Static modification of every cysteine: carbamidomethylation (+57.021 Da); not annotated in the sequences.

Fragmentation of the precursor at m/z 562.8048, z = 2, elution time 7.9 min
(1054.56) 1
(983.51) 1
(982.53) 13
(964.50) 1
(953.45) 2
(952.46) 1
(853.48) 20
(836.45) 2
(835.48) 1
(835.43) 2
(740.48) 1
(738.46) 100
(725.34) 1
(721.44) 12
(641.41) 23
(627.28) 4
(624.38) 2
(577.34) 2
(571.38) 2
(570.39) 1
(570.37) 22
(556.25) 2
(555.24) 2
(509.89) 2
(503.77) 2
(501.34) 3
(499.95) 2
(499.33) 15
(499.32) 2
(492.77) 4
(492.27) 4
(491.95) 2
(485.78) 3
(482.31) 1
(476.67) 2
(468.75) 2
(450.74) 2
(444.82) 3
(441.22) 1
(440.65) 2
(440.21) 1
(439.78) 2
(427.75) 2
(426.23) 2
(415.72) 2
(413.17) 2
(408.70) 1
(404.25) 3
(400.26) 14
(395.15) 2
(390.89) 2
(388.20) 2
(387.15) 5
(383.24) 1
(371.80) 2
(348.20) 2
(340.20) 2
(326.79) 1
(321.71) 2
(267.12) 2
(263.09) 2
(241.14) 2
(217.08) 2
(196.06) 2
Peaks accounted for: {"y3": 400.26, "y4": 499.33, "y5": 570.37, "y6": 641.41, "y7": 738.46, "y8": 853.48, "y9": 982.53, "b4": 387.15, "b6": 555.24, "b8": 725.34, "y3-NH3": 383.24, "y4-NH3": 482.31, "y6-NH3": 624.38, "y7-NH3": 721.44, "y8-H2O": 835.48, "y8-NH3": 836.45, "b9-H2O": 835.43, "internal-AEDP": 413.17}
Possible peptides:
* AAEDPAAVKPR (confidence 0.99)
Modified residues: none
Calculated monoisotopic mass: 1123.5986 Da
Share of listed intensity explained: 72%
Cleavages seen: 7 of 10
Source protein: Alpha-L-iduronidase (IDUA, A0AAA9TNQ4)
Residues: 505-515
Residues the ladder does not order: K9-R11

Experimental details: The sample comes from Bos taurus. Sample conditions: strain: Holstein (donor dams); material: pooled embryos; setting: developed in vivo; time: blastocyst. The enzyme used for digestion was trypsin. What were the spectra measured on? timsTOF Pro.